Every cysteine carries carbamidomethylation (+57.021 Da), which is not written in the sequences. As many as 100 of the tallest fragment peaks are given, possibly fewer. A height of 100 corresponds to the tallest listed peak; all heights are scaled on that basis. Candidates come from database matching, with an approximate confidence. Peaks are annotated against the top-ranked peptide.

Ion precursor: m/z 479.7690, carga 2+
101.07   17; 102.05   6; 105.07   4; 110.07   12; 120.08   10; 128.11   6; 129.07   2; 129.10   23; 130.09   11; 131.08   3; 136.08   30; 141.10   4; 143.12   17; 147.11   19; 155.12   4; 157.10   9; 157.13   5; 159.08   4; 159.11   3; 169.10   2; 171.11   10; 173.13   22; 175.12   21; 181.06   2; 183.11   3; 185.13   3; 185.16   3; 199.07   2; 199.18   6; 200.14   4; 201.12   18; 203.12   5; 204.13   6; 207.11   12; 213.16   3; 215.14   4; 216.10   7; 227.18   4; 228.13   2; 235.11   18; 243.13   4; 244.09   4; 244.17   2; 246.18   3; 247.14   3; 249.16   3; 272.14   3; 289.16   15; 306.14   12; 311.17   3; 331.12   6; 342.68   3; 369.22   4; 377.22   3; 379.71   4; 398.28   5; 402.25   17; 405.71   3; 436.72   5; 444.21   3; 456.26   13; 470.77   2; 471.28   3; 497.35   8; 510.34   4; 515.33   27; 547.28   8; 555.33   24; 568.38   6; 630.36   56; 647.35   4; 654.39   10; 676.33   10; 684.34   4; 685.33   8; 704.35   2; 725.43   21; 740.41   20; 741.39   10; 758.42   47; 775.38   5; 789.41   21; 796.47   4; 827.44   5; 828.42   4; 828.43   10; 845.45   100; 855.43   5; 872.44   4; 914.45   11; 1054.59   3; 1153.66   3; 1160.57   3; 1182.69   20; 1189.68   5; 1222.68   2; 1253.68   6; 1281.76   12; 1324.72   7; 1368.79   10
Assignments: y1+ (175.12) | y2+ (289.16) | y3+ (402.25) | y4+ (515.33) | y5+ (630.36) | y6+ (758.42) | y6++ (379.71) | y7+ (845.45) | b2+ (201.12) | b4+ (444.21) | y2-NH3+ (272.14) | y6-H2O+ (740.41) | y6-NH3+ (741.39) | y7-H2O+ (827.44) | y7-NH3+ (828.42) | b2-H2O+ (183.11) | b3-H2O+ (311.17) | a2+ (173.13) | p-H2O++ (470.77) | int SQD (331.12) | immonium Q (101.07)
Interpretation: ISQDLINR
Assignment confidence: 99%
Modifications: none
Molecular formula: C40H71N13O14
Error: -0.9 ppm
Share of listed intensity explained: 41%
Observed mass: 957.523 Da

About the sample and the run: Biological source: Nicotiana benthamiana. Recorded for this sample: material: leaf nuclear fractions and isolated Cajal bodies; extract: fluorescence-activated sorted nuclei and particles, crosslink reversed; method: label-free, Orbitrap Exploris 480, top20 HCD; pooled peak list. Digestion: trypsin. Charge deconvolution was applied to those fragments whose charge was readable.